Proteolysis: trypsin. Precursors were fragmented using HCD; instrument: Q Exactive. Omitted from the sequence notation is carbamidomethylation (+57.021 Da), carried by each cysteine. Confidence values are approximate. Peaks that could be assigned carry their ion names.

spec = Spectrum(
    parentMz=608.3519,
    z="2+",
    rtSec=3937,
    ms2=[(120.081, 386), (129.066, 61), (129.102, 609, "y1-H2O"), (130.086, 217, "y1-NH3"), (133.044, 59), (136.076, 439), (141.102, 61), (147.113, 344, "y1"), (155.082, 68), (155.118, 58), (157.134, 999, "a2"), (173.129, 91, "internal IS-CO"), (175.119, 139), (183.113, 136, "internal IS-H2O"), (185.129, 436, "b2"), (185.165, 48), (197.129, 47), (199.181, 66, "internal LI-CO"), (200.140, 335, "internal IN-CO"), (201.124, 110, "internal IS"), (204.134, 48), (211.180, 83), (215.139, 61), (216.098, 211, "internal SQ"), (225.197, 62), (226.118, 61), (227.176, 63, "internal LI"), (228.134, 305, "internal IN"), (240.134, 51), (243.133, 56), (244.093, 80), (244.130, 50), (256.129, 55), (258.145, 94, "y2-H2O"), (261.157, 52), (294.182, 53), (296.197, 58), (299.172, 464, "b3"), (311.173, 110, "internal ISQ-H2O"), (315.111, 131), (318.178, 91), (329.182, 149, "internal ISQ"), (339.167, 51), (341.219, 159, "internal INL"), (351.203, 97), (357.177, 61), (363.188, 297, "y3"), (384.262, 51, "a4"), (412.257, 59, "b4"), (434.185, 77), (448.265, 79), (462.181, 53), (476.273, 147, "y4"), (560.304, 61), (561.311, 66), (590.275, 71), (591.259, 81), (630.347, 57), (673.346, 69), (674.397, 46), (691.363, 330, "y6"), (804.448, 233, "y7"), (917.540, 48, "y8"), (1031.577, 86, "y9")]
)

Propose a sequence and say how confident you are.
  AINLISQISEK (prob. 99%)

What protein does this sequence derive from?
Fic family protein (TDE_2641, Q73JD4), residues 13 to 23.

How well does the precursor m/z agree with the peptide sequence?
With a calculated m/z of 608.3508, the error comes to +1.8 ppm.